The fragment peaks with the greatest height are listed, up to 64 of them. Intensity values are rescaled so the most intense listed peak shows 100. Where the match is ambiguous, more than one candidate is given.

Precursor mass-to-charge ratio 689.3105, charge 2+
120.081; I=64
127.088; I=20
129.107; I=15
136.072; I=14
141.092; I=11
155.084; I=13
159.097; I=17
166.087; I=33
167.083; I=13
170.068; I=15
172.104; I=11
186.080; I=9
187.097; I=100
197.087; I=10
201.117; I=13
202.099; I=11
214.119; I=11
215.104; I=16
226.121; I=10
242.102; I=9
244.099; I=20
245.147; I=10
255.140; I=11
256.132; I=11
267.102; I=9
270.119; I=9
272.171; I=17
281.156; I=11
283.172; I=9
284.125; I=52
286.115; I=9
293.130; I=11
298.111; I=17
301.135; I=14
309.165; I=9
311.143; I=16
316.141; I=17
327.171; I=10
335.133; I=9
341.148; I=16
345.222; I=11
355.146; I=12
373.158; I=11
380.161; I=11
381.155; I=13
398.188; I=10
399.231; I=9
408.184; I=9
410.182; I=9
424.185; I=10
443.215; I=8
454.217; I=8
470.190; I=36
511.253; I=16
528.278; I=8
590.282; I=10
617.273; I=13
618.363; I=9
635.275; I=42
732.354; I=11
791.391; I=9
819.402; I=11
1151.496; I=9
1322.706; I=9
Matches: {"DVSSGPSLPGEGEF": "tentative, 60%"}
Precursor neutral mass: 1376.606 Da
Labelled peaks: imm(F) at 120.081, y1 at 166.087, b2 at 215.104, b3-H2O at 284.125, PGEG internal at 341.148, PGEGE internal at 470.190, y6 at 635.275

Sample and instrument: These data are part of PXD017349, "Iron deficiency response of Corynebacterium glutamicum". The analysed material came from Corynebacterium glutamicum ATCC 13032. Sample conditions: strain: ATCC 13032; genotype: wild type; material: cells; medium: glucose minimal medium; time: late exponential phase; treatment: regular iron; dose: 36 µM iron. The protease used was trypsin. Acquisition was done on TripleTOF 6600.